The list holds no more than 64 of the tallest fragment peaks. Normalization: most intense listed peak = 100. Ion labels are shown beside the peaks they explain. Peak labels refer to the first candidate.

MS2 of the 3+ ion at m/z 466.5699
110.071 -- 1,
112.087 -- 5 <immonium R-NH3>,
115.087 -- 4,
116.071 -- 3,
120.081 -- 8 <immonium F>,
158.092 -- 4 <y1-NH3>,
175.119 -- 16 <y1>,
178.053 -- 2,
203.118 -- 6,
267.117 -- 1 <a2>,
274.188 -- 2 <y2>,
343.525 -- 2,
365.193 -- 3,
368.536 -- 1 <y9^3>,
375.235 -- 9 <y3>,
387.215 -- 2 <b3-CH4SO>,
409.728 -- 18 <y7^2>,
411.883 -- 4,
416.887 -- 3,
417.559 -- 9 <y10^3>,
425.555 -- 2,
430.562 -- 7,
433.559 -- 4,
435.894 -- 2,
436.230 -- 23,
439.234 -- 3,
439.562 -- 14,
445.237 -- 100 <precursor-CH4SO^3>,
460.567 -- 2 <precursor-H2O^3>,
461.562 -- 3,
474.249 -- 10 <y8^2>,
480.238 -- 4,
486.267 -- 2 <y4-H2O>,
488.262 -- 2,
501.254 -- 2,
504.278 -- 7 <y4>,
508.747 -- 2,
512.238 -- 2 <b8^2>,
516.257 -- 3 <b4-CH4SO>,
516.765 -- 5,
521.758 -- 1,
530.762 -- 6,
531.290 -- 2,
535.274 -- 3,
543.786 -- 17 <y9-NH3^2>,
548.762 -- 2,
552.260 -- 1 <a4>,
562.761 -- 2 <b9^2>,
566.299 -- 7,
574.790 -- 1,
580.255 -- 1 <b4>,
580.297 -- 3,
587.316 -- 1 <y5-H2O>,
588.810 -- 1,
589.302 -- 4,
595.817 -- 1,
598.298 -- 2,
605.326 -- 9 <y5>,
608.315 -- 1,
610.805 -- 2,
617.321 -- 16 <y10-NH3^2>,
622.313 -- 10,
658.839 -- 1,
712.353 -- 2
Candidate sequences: {"M[Oxidation]FREGRTETVR": "very high"}
Modified residues: oxidation on M1; Chemical formula: C57H96N20O19S; Theoretical neutral mass: 1396.6881 Da; Precursor mass error: -0.2 ppm; Matched intensity: 62%; Backbone bonds with an ion: 9 of 10; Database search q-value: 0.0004; Protein: Carnitine O-palmitoyltransferase 1, muscle isoform (Cpt1b, Q924X2); Protein positions: 596-606; Protein's organism: Mus musculus; Neutral mass: 1396.688 Da; Residues whose order the peaks leave open: G5-R6

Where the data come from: The study's record names Acyrthosiphon pisum and Mus musculus. Recorded for this sample: material: tissue membrane protein fraction (pooled TMT mix of six tissues); tmt channels: kidney, heart, brain, liver, brown adipose tissue, white adipose tissue (2 replicates each), tissue mixture; extract: SDC-ACE enriched de-palmitoylated peptides; method: TMTpro labelling, high pH RP fractionation, Orbitrap Exploris 480, HCD; fraction: high pH fraction 05. enzyme=trypsin. For these spectra the fragmentation method was HCD.